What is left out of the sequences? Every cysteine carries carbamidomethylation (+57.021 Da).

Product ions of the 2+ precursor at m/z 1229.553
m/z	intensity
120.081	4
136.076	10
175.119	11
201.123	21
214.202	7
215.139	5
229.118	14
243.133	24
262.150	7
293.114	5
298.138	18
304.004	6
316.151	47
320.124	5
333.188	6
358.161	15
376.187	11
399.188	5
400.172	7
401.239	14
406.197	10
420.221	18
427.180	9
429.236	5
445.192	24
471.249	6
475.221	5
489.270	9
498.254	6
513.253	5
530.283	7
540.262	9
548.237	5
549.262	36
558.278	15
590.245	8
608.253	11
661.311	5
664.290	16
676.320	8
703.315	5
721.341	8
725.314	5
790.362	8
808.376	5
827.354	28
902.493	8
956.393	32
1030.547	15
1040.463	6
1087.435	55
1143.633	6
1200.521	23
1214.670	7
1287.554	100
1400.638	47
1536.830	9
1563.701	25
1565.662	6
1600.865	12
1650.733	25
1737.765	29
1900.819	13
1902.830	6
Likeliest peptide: LSDLEYSSYISLMEYDESASR
Estimated confidence: secure
Other contenders: none in contention
Modifications: none | Formula: C106H160N24O41S | Intensity explained: 79% | Backbone bonds with an ion: 19 of 20 | Protein: Chromosomal replication initiator protein DnaA (dnaA, A0ABN0B9I6) | Location: 14-34 | Taxon: Helicobacter cinaedi | Precursor neutral mass: 2457.091 Da
Assignments:
- 175.12: y1
- 262.15: y2
- 333.19: y3
- 420.22: y4
- 549.26: y5
- 664.29: y6
- 827.35: y7
- 956.39: y8
- 1087.44: y9
- 1200.52: y10
- 1287.55: y11
- 1400.64: y12
- 1563.70: y13
- 1650.73: y14
- 1737.77: y15
- 1900.82: y16
- 201.12: b2
- 316.15: b3
- 429.24: b4
- 558.28: b5
- 721.34: b6
- 808.38: b7
- 298.14: b3-18
- 540.26: b5-18
- 790.36: b7-18
- 1040.46: b9-18
- 401.24: a4
- 530.28: a5
- 215.14: LE-28 internal
- 229.12: DL internal
- 243.13: LE internal
- 293.11: EY internal
- 358.16: DLE internal
- 406.20: LEY internal
- 445.19: SDLE internal
- 136.08: imm Y

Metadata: Sample source (organism): Helicobacter cinaedi CCUG 18818 = ATCC BAA-847. Sample conditions: strain: ATCC BAA-847. Protein cleavage by trypsin. The peptides were measured on Q Exactive HF.